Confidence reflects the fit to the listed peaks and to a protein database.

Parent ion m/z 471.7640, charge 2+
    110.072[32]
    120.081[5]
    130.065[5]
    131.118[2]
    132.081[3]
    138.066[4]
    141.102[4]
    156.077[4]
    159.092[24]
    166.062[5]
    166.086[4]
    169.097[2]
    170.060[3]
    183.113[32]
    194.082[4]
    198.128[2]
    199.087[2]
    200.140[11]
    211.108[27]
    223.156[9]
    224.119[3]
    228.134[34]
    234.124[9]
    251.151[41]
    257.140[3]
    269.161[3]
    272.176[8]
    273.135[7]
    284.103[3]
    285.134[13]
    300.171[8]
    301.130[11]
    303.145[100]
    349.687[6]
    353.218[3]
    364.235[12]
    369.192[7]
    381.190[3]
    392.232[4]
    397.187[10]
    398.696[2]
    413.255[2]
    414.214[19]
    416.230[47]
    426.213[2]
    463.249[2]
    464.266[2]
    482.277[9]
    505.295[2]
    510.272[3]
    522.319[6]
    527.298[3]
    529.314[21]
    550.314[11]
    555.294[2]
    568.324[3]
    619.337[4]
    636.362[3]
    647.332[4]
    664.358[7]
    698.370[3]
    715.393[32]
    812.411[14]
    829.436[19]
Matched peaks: 166.086 (y1) | 303.145 (y2) | 416.230 (y3) | 529.314 (y4) | 715.393 (y5) | 829.436 (y6) | 228.134 (b2) | 414.214 (b3) | 527.298 (b4) | 285.134 (y2-H2O) | 812.411 (y6-NH3) | 211.108 (b2-NH3) | 397.187 (b3-NH3) | 510.272 (b4-NH3) | 200.140 (a2) | 463.249 (parent-NH3 2+) | 223.156 (internal LH-CO) | 251.151 (internal LH) | 272.176 (internal WI-CO) | 273.135 (internal NW-CO) | 300.171 (internal WI) | 301.130 (internal NW) | 364.235 (internal ILH) | 413.255 (internal WIL) | 550.314 (internal WILH) | 110.072 (imm(H)) | 120.081 (imm(F)) | 159.092 (imm(W))
Proposed peptide: LNWILHF - near certain
PTMs: none
Theoretical neutral mass: 941.5123 Da
Bond coverage: 6 of 6
Organism: Homo sapiens
Precursor neutral mass: 941.513 Da
Order not fixed by the main ion series: none

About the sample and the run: The sample was taken from Homo sapiens. Method used for fragmentation: HCD.